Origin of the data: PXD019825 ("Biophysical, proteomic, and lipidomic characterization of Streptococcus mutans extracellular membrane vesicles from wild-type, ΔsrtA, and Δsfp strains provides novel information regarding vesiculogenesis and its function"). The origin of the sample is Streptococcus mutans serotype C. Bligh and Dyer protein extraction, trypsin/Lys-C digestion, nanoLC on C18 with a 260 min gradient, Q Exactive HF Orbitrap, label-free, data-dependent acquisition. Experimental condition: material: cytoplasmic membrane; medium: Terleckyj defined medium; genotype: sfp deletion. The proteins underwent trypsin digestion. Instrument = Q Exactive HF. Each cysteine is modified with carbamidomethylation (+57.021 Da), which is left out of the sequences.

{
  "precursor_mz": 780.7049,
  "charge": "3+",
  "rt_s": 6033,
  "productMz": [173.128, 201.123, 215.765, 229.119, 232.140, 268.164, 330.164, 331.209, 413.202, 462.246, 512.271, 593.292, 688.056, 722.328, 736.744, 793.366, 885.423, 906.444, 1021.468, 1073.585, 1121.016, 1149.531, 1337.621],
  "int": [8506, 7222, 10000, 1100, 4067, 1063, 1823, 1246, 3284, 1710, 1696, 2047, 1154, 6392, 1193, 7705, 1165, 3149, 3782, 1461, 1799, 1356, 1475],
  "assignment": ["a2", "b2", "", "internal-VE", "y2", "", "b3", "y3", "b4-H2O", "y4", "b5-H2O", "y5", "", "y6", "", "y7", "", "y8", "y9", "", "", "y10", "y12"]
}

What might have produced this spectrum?
1) SIETVEVSGTTSQDLAEMMVGR (0.99)

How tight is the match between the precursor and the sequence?
Calculation gives m/z 780.7068, hence an error of -2.4 ppm.

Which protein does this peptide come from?
ABC transporter ATP-binding protein (IGS65_002670, A0AAX1K4I4), residues 219 to 240.